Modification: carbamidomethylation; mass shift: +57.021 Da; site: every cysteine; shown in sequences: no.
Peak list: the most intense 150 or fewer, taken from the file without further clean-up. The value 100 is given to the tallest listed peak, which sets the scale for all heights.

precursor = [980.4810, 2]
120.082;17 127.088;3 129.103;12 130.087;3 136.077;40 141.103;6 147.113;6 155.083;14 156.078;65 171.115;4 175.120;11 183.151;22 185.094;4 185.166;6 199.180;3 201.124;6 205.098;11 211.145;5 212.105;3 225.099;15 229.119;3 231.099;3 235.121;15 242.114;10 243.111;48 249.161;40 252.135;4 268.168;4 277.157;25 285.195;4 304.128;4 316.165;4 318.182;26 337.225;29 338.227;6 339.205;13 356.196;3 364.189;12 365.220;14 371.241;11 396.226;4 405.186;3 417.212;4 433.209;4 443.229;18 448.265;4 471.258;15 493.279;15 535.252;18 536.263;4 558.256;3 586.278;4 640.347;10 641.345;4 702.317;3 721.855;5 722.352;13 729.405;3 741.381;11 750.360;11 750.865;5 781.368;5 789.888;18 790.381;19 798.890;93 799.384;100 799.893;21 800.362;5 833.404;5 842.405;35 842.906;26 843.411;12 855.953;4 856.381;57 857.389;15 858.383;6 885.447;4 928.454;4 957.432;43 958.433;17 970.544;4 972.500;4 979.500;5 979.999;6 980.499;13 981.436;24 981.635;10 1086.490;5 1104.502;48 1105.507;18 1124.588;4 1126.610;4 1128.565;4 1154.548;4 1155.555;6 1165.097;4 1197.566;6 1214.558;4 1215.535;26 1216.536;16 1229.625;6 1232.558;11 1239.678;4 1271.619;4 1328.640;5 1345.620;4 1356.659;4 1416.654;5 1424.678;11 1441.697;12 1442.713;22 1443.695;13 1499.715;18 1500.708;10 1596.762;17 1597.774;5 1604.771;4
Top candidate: YISPGPIQFTGPGSDSLSH
Probability correct: 99%
Modified residues: none; Formula: C88H130N22O29; Calculated monoisotopic mass: 1958.9374 Da; Precursor mass error: +5.1 ppm; Share of listed intensity explained: 65%; Observed mass: 1958.947 Da; Residues whose order the peaks leave open: Y1-I2, P6-I7, G11-P12, G13-S14
Fragment annotation: 120.082 is imm F, 127.088 is int PG-CO, 136.077 is imm Y, 155.083 is int PG, 156.078 is y1, 183.151 is int PI-CO, 185.094 is int SP, 201.124 is int IS, 211.145 is int PI, 212.105 is int GPG, 225.099 is y2-H2O, 242.114 is int SPG, 243.111 is y2, 249.161 is a2, 252.135 is int PGP, 268.168 is int GPI, 277.157 is b2, 339.205 is int PIQ, 356.196 is y3, 364.189 is b3, 365.220 is int PGPI, 396.226 is int GPIQ, 443.229 is y4, 493.279 is int PGPIQ, 558.256 is y5, 640.347 is int PGPIQF, 641.345 is int PGPIQF 13C, 702.317 is y7, 721.855 is y14++, 750.360 is y15++, 750.865 is y15++ 13C, 789.888 is y16-H2O++, 790.381 is y16-NH3++, 798.890 is y16++, 833.404 is y17-H2O++, 842.405 is y17++, 842.906 is y17++ 13C, 843.411 is y17++ 13C2, 856.381 is y9, 857.389 is y9 13C, 957.432 is y10, 958.433 is y10 13C, 1086.490 is y11-H2O, 1104.502 is y11, 1105.507 is y11 13C, 1214.558 is y12-H2O, 1215.535 is y12-NH3, 1216.536 is y12-NH3 13C, 1232.558 is y12, 1328.640 is y13-NH3, 1424.678 is y14-H2O, 1442.713 is y14, 1499.715 is y15, 1500.708 is y15 13C, 1596.762 is y16, 1597.774 is y16 13C, 1604.771 is b16

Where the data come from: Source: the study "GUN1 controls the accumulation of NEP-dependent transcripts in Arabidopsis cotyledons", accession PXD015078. The sample material stems from Arabidopsis thaliana. The protein sample was treated with trypsin for digestion. Recorded on Q Exactive.